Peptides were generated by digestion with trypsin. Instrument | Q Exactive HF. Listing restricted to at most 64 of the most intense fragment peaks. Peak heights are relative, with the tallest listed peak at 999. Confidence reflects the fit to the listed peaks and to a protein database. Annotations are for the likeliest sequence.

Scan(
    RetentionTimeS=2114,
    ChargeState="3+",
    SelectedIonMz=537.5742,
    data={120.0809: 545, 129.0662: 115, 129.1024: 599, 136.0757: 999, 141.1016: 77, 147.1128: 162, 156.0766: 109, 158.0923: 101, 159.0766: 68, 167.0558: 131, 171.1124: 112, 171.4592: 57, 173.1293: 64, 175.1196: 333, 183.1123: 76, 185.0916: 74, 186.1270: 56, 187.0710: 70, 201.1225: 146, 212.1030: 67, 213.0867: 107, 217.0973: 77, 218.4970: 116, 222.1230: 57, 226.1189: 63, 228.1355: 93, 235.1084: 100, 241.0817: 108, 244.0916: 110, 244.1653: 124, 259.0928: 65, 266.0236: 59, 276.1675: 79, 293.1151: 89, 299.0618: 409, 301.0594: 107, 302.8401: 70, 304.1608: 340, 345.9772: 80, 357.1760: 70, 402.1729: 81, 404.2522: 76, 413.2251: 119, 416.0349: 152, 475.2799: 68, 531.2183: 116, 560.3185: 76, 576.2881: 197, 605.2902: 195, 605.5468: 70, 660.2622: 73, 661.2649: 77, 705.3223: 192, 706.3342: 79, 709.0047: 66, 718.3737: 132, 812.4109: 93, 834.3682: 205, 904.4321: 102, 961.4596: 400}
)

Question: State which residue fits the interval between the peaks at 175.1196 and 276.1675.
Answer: Between the peaks lies a gap of 101.0479, matching threonine (T), for which the residue mass is 101.0477.

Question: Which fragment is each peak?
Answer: imm(Y) 136.08 | a2 158.09 | y1 175.12 | y2 276.17 | b4-H2O 402.17 | y3 413.23 | b5-H2O 531.22 | y4 576.29 | b6-H2O 660.26 | y5 705.32 | y6 834.37

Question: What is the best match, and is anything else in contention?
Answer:
#1 QGAYEEVEEYHTR, 99%
Looks chimeric with: IGGELSVDER [z=2] - b2 171.11 | b3 228.14 | y2 304.16 | b4 357.18 | y5 605.29 | y6 718.37 | y8 904.43 | y9 961.46